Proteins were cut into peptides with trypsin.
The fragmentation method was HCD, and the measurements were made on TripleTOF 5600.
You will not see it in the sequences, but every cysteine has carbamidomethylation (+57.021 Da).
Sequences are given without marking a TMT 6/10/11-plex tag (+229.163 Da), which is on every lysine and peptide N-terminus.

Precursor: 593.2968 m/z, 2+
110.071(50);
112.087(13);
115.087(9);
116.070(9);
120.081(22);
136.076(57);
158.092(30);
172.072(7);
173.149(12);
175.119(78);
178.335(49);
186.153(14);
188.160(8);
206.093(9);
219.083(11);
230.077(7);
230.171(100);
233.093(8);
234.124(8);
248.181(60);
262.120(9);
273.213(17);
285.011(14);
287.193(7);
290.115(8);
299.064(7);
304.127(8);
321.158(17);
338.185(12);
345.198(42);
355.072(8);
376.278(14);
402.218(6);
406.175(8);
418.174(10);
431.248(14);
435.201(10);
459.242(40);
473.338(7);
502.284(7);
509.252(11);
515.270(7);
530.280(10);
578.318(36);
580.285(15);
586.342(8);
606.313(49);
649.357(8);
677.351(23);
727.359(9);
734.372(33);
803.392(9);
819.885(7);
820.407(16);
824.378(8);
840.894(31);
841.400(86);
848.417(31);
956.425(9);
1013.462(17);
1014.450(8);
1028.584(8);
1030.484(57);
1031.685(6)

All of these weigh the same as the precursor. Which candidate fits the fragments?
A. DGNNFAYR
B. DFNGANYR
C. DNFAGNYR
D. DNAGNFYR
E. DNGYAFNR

Choice C, DNFAGNYR. b and y ion matches: 6 for A, 8 for B, 12 for C, 8 for D and 5 for E.

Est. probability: 0.99
Ions assigned: 175.119 is y1, 338.185 is y2, 509.252 is y4, 580.285 is y5, 727.359 is y6, 841.400 is y7, 345.198 is b1, 459.242 is b2, 606.313 is b3, 677.351 is b4, 734.372 is b5, 848.417 is b6, 158.092 is y1-NH3, 321.158 is y2-NH3, 435.201 is y3-NH3, 824.378 is y7-NH3, 431.248 is a2, 578.318 is a3, 649.357 is a4, 172.072 is internal-GN, 234.124 is internal-NF-CO, 262.120 is internal-NF, 406.175 is internal-AGNY, 112.087 is imm(R-NH3), 120.081 is imm(F), 136.076 is imm(Y), 230.171 is cleaved tag